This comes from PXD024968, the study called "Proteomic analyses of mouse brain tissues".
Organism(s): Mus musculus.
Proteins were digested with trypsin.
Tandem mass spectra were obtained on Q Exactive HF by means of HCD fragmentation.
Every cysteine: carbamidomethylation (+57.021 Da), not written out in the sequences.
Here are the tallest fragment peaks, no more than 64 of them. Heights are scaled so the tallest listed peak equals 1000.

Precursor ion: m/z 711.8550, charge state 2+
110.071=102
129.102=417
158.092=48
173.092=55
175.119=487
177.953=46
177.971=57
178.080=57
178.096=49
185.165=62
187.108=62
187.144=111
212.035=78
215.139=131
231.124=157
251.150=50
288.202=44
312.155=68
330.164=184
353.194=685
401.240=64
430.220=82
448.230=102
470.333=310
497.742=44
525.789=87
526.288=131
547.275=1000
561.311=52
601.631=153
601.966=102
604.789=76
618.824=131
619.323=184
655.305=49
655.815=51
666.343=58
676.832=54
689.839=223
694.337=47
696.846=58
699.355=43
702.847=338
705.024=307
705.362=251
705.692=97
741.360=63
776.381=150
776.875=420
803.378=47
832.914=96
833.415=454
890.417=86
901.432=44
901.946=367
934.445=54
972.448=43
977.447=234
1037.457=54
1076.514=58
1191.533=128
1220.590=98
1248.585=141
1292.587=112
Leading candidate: ITDVSSDRCTIR
Estimated confidence: firm
Alternative assignments: none
Mass error: +1.5 ppm
Bond coverage: 6 of 11
Source protein: Titin (Ttn, A2ASS6)
Taxon: Mus musculus
Peak labels: 158.092 -> y1-NH3, 175.119 -> y1, 187.144 -> a2, 215.139 -> b2, 288.202 -> y2, 312.155 -> b3-H2O, 330.164 -> b3, 497.742 -> y8++, 547.275 -> y9++, 604.789 -> y10++, 655.305 -> y11++, 702.847 -> parent-H2O++, 803.378 -> y6-NH3, 890.417 -> y7-NH3, 977.447 -> y8-NH3, 1076.514 -> y9-NH3, 1191.533 -> y10-NH3, 1220.590 -> a11, 1248.585 -> b11, 1292.587 -> y11-NH3